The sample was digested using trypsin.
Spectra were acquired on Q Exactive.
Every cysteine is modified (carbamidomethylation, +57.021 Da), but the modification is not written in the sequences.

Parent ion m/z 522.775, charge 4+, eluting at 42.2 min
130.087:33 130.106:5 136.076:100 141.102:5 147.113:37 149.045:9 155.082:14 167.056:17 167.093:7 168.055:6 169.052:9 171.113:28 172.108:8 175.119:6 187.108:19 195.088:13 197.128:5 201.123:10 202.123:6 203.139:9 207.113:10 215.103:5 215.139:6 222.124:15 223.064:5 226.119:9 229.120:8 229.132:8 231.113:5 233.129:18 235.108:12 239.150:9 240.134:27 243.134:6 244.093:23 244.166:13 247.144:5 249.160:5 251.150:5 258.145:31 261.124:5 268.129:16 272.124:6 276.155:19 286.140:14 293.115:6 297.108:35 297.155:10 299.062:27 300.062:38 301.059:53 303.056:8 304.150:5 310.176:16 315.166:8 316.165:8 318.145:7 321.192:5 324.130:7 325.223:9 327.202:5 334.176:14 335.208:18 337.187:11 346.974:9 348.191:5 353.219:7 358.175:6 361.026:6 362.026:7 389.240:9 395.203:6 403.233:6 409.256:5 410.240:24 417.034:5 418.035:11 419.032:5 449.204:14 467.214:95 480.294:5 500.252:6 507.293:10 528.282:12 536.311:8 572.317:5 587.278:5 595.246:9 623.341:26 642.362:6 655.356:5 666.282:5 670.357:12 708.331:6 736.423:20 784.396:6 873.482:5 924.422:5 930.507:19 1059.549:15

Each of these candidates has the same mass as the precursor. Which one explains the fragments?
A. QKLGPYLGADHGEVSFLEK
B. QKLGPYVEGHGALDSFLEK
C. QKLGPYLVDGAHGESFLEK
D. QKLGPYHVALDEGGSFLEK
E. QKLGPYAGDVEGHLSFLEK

E, namely QKLGPYAGDVEGHLSFLEK. Count the b and y ions that match: 5 for A, 5 for B, 6 for C, 5 for D and 9 for E.

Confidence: confident
Identified fragments:
147.113: y1
276.155: y2
389.240: y3
536.311: y4
623.341: y5
736.423: y6
873.482: y7
930.507: y8
1059.549: y9
130.087: y1-NH3
258.145: y2-H2O
239.150: b2-H2O
240.134: b2-NH3
353.219: b3-NH3
409.256: b4-H2O
410.240: b4-NH3
507.293: b5-NH3
670.357: b6-NH3
244.093: AGD internal
268.129: VEG-H2O internal
272.124: GDV internal
286.140: VEG internal
318.145: GPY internal
324.130: EGH internal
348.191: LSF internal
395.203: GHLS internal
136.076: immonium Y